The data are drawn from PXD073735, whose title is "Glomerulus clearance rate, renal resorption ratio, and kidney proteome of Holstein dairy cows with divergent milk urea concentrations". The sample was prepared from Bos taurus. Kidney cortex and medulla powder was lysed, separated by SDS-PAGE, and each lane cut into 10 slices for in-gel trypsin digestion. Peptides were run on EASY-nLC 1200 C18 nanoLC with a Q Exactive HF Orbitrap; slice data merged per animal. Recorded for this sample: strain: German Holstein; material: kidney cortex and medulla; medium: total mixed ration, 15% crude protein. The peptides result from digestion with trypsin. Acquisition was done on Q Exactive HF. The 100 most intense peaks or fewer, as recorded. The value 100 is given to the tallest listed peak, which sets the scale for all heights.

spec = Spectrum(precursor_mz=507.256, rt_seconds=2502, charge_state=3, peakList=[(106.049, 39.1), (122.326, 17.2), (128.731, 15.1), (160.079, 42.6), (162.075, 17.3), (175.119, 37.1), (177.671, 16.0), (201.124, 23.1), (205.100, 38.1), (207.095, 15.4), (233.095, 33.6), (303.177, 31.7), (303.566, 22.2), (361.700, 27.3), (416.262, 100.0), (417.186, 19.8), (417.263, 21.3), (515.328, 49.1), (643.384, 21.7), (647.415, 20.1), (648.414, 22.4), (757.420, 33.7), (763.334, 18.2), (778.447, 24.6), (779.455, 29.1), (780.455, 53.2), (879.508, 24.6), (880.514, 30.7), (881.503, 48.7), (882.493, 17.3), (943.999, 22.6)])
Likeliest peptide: ATM[+15.9949]QDSLNQVLQR (confidence 99%)
Modifications: oxidation on M3 | Molecular formula: C61H106N20O23S | Theoretical neutral mass: 1518.7460 Da | Backbone bonds with an ion: 6 of 12 | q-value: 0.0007 | Residues the ladder does not order: A1-L7
Marked peaks:
175.119 y1
303.177 y2
416.262 y3
515.328 y4
643.384 y5
757.420 y6
763.334 b7
417.263 y3 M+1